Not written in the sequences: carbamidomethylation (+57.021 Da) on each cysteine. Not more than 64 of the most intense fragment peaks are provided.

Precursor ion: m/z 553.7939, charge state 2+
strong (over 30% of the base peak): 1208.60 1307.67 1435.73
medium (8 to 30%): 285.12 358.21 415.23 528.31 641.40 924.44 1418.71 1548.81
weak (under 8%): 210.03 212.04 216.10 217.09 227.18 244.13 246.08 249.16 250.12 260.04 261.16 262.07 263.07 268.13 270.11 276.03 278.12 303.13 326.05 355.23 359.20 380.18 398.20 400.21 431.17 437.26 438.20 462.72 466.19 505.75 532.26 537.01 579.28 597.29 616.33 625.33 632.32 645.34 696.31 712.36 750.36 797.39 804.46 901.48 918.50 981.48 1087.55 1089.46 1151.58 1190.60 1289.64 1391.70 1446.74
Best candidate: STNYLLGPNK
Confidence in the match: high, 99%
PTMs: none | Calculated monoisotopic mass: 1105.5768 Da | Intensity explained: 24% | Bonds covered: 7 of 9 | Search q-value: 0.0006 | Protein match: Membrane-anchored lipid-binding protein YSP2 (YSP2, Q06681) | Position in protein: 829-838 | Measured neutral mass: 1105.573 Da | Order not fixed by the main ion series: S1-T2, N9-K10
Assignments: y2-NH3 = 244.13, y2 = 261.16, b3-H2O = 285.12, b3 = 303.13, y3 = 358.21, y4-NH3 = 398.20, y4 = 415.23, a4 = 438.20, b4 = 466.19, y5 = 528.31, b5 = 579.28, y6 = 641.40, y7 = 804.46, y8-NH3 = 901.48, y8 = 918.50

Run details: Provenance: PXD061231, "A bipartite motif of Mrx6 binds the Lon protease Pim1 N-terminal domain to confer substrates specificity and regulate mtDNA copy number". This one is from Saccharomyces cerevisiae. Sample details: material: mitochondria. Protease: trypsin. MS/MS acquired on impact II. The software merged each recognised isotope cluster into one peak at charge 1.